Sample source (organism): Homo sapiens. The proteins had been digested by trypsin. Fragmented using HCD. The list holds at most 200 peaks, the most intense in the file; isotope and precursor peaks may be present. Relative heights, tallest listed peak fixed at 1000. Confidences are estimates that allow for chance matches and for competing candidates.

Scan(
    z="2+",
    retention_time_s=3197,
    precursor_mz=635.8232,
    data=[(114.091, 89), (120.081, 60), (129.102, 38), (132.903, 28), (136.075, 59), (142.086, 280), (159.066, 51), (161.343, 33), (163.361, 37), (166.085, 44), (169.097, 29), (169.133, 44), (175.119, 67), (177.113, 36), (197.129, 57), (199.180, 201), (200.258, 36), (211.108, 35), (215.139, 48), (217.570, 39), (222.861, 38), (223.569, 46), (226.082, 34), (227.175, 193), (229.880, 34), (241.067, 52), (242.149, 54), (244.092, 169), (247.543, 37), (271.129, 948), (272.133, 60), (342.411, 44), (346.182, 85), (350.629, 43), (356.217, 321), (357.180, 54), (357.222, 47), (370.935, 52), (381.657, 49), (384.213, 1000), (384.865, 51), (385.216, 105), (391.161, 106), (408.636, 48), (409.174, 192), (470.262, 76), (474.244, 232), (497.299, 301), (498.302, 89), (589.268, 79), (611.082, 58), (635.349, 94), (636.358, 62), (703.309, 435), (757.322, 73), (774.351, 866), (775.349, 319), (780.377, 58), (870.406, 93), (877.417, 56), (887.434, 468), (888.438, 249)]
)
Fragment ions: y1 175.119, y3 346.182, y4 474.244, y5 589.268, y6 703.309, y7 774.351, y8 887.434, b1 142.086, b2 271.129, b3 384.213, b4 497.299, y7-NH3 757.322, y8-NH3 870.406, b7-NH3 780.377, a1 114.091, a3 356.217, IL-CO internal 199.180, IL internal 227.175, DQ internal 244.092, b2 M+1 272.133, a3 M+1 357.222, b3 M+1 385.216, b4 M+1 498.302, y7 M+1 775.349, y8 M+1 888.438
Call: [Acetyl]-VEILANDQGNR - 0.50; else [Acetyl]-VEIIANDQGNR - 0.50
The I/L forms fit the peaks equally well.
Neutral mass: 1269.632 Da